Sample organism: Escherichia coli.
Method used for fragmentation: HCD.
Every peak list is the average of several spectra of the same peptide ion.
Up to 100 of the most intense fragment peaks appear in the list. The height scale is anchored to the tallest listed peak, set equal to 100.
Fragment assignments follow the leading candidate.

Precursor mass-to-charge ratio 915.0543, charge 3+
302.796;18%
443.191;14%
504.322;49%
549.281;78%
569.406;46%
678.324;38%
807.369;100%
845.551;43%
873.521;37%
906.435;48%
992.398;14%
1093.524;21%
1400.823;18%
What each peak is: y4 (549.281), y5 (678.324), y6 (807.369), y7 (906.435), b7 (992.398)
Match: YDEFNHWWATEGDWVEEPNYR
Estimated confidence: 90%
Formula: C127H159N31O39; Calculated monoisotopic mass: 2742.1411 Da; Protein match: Protein InaA (inaA, P27294); Position in protein: 7-27; Taxon: Escherichia coli